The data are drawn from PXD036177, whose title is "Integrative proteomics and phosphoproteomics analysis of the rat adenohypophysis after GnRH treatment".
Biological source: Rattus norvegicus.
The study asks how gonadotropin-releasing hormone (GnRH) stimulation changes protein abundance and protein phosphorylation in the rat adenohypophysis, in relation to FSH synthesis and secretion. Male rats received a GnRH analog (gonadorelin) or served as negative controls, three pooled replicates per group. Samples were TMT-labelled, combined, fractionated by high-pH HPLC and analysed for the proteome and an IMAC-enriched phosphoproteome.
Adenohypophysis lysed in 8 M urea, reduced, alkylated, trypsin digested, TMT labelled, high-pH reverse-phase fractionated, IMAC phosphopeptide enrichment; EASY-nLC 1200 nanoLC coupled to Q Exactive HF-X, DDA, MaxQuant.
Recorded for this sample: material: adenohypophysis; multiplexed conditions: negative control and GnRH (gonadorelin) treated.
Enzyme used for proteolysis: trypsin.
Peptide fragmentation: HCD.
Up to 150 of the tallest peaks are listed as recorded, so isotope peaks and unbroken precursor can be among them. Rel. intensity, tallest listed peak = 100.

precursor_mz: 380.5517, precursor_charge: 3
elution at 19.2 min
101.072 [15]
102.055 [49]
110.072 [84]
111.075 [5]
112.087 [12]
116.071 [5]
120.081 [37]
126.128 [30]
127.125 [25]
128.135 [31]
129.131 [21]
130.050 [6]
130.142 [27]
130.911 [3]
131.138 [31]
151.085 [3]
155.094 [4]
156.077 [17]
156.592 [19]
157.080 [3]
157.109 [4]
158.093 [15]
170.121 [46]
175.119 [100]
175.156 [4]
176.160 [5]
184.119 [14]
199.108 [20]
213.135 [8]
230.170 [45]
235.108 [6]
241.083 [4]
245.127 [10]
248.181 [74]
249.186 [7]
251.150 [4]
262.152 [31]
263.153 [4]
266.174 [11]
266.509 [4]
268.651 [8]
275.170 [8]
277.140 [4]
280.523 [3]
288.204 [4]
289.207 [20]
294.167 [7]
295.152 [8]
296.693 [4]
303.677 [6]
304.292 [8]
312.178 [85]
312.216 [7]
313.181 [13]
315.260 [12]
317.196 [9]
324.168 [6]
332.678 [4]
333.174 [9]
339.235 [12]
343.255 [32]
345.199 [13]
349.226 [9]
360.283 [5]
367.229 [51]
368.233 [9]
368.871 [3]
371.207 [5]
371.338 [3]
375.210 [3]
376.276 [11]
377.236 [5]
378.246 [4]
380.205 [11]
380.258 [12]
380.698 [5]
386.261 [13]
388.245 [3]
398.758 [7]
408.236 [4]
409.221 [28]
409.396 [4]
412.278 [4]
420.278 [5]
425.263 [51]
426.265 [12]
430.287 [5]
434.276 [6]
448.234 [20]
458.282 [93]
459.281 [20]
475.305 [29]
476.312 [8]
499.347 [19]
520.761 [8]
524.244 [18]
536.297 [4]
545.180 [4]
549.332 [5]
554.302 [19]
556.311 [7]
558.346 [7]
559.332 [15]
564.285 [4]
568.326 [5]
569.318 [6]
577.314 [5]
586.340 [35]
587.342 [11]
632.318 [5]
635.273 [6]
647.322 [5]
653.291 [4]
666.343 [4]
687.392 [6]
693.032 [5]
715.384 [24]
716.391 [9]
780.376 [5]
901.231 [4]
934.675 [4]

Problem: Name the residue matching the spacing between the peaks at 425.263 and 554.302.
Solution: The step is 129.039; glutamate (E) has residue mass 129.043 and matches it.

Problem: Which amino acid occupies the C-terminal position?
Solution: Arginine (R).

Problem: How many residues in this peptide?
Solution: Residues: 7.

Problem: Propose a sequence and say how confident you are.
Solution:
1. (tmt)-IDQELHR: very high, 98%

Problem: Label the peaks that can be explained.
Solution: 101.072 is imm(Q) | 102.055 is imm(E) | 110.072 is imm(H) | 111.075 is imm(H) isotope | 112.087 is imm(R-NH3) | 126.128 is tag reporter | 127.125 is tag reporter | 128.135 is tag reporter | 129.131 is tag reporter | 130.142 is tag reporter | 131.138 is tag reporter | 156.592 is y(2) 2+ | 157.109 is y(1)-H2O | 158.093 is y(1)-NH3 | 175.119 is y(1) | 213.135 is y(3) 2+ | 230.170 is tag ion | 251.150 is internal LH | 268.651 is y(4)-H2O 2+ | 294.167 is y(2)-H2O | 295.152 is y(2)-NH3 | 312.178 is y(2) | 313.181 is y(2) isotope | 315.260 is a(1) | 332.678 is y(5)-H2O 2+ | 333.174 is y(5)-NH3 2+ | 343.255 is b(1) | 408.236 is y(3)-NH3 | 425.263 is y(3) | 426.265 is y(3) isotope | 430.287 is a(2) | 458.282 is b(2) | 459.281 is b(2) isotope | 536.297 is y(4)-H2O | 554.302 is y(4) | 558.346 is a(3) | 568.326 is b(3)-H2O | 569.318 is b(3)-NH3 | 586.340 is b(3) | 587.342 is b(3) isotope | 687.392 is a(4) | 715.384 is b(4) | 716.391 is b(4) isotope

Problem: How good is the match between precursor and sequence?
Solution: The calculated m/z comes out at 380.5505, for an error of +3.1 ppm.

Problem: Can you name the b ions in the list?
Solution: b1, b2, b3 and b4.

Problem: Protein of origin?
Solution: Nesprin-2 (Syne2, A0A8I5ZNW6), residues 4930 to 4936 (not unique: other genes encoding it, 1).

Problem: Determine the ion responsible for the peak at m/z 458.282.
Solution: m/z: 458.282 | Ion: b(2) | Description: the first 2 residues (ID), charge 1+